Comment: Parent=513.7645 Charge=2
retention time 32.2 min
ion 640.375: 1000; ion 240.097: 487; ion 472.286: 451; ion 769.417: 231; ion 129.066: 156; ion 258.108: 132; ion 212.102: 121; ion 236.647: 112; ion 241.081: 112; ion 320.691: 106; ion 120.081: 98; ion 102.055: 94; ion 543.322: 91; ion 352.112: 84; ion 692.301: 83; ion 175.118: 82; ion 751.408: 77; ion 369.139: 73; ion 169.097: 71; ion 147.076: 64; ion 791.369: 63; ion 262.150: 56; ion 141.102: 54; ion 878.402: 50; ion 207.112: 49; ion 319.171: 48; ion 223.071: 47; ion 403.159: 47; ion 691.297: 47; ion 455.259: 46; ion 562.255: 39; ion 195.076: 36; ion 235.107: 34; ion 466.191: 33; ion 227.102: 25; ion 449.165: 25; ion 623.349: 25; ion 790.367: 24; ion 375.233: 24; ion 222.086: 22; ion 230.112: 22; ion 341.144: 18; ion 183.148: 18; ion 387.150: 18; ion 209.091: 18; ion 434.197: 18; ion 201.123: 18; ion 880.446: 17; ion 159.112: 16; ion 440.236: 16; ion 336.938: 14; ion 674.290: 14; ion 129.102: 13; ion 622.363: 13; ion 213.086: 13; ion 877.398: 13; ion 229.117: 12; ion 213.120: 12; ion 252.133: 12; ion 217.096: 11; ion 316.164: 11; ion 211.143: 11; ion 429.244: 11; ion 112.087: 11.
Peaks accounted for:
175.118  y1+ +R
262.150  y2+ +S
375.233  y3+ +L
472.286  y4+ +P
236.647  y4++
543.322  y5+ +A
640.375  y6+ +P
320.691  y6++
769.417  y7+ +E
258.108  b2+ +EQ
387.150  b3+ +E
455.259  y4-NH3+
622.363  y6-H2O+
623.349  y6-NH3+
751.408  y7-H2O+
880.446  y8-NH3+
440.236  y8-H2O++
240.097  b2-H2O+
241.081  b2-NH3+
369.139  b3-H2O+
466.191  b4-H2O+
102.055  a1+
230.112  a2+
141.102  internal-PA-CO
169.097  internal-PA
183.148  internal-PL-CO
201.123  internal-LS
209.091  internal-EP-H2O
211.143  internal-PL
227.102  internal-EP
112.087  R-NH3 immonium
Sequence: EQEPAPLSR - secure
Mods: none | Monoisotopic mass: 1025.5142 Da | Explained intensity: 73% | Backbone bonds with an ion: 7 of 8 | Source protein: Protocadherin Fat 4 (FAT4, A0A2B4T2G2) | Residues: 1779-1787 | Organism: Stylophora pistillata | Observed mass: 1025.514 Da
Further peaks fit a co-eluting peptide: FSVEQDSGR/2 at m/z 512.74, with b2+ 235.107, y3+ 319.171, y4+ 434.197, y5+ 562.255, y6+ 691.297, y7+ 790.367, y8+ 877.398

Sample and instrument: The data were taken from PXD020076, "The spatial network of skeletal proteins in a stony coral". Source organism: Stylophora pistillata. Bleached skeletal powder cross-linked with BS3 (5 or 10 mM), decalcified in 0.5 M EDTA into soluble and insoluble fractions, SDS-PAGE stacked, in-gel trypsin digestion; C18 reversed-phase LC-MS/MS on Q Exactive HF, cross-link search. Sample conditions: material: skeleton (cleaned skeletal powder); treatment: BS3 cross-linking; extract: EDTA-insoluble skeletal organic matrix. The digest was prepared with trypsin. Which instrument? Q Exactive HF.